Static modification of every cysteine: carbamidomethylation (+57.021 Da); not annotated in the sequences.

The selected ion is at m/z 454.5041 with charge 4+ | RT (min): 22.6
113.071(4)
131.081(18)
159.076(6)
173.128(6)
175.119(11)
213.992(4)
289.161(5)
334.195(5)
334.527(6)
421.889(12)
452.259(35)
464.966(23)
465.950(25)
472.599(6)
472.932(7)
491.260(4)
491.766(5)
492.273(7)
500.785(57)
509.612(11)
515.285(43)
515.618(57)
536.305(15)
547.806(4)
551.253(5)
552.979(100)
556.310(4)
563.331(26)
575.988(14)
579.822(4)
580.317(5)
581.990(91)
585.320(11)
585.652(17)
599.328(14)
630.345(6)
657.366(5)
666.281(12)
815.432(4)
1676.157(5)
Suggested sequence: ASIQRTSAPPSRPPPPR
How sure: 0.99
Mods: none
Elemental formula: C78H131N27O23
Calculated monoisotopic mass: 1813.9911 Da
Mass error: -2.1 ppm
Matched intensity: 74%
Measured neutral mass: 1813.987 Da
What each peak is:
  131.081 a(2)
  159.076 b(2)
  175.119 y(1)
  334.195 y(9) 3+
  334.527 y(9) 3+ 13C
  452.259 y(8) 2+
  472.599 y(13) 3+
  472.932 y(13) 3+ 13C
  492.273 y(9)-NH3 2+
  500.785 y(9) 2+
  515.285 b(15) 3+
  515.618 b(15) 3+ 13C
  536.305 y(10) 2+
  552.979 y(15) 3+
  556.310 b(5)
  563.331 y(5)
  579.822 y(11) 2+
  581.990 y(16) 3+
  630.345 y(12) 2+
  657.366 b(6)
  815.432 b(8)

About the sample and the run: Species: Homo sapiens. The digest was prepared with trypsin. Peptide fragmentation: HCD.